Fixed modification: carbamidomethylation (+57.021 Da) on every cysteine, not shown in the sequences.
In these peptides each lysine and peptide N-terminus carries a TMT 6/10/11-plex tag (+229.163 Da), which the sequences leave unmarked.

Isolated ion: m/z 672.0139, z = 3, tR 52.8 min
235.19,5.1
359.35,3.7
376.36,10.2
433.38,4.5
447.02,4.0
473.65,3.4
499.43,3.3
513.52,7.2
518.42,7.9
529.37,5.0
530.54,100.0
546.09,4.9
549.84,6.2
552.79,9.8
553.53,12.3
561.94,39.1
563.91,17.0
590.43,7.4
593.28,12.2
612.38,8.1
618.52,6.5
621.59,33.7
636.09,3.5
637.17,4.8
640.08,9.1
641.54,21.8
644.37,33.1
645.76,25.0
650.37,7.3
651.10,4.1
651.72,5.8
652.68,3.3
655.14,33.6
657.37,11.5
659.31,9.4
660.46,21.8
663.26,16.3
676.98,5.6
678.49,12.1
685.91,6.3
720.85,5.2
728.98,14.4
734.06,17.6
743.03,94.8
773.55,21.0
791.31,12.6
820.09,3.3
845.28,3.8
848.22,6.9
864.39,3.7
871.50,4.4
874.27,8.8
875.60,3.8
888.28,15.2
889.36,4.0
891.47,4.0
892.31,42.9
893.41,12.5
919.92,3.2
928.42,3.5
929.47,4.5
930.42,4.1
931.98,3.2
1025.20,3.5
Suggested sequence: ELGDFTPHDNEPGK 0.99
Molecular formula: C83[13C]8H138N20[15N]2O29 | Error: -0.5 ppm | Cleavages seen: 9 of 13 | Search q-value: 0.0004 | Protein: PAX3- and PAX7-binding protein 1 (PAXBP1, Q9Y5B6) | Taxon: Homo sapiens
Identified fragments:
y(3): 530.54
b(11)^2: 743.03
b(6): 892.31
y(8)^2: 561.94
b(9)^2: 621.59
b(4): 644.37
y(5): 773.55
b(11)-18^2: 734.06
b(8)^2: 563.91
y(6): 888.28
b(5) or b(12)^2: 791.31
b(6) isotope: 893.41
b(10)^2: 678.49
y(1): 376.36
y(13)^3 or y(8)-18^2: 552.79
y(4): 659.31
y(9)^2 or b(9)-18^2: 612.38
y(10)^2: 685.91
b(3): 529.37
y(2): 433.38
y(6) isotope: 889.36

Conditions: Organism: Homo sapiens. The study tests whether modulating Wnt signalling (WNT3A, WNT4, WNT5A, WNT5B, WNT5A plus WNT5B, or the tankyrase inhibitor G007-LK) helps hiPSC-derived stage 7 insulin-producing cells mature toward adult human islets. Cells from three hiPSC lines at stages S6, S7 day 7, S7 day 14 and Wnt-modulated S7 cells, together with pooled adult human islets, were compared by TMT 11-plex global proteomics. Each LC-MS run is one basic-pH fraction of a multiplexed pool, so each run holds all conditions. Experimental condition: run type: fraction series; material: hiPSC-derived pancreatic endocrine cells and adult pancreatic islets (mixed in TMT pool); extract: basic pH reversed-phase peptide fraction. Digestion enzyme: trypsin. The mass spectrometer used was Orbitrap Fusion, with CID as the fragmentation method. Fragment tolerance: 0.5 m/z.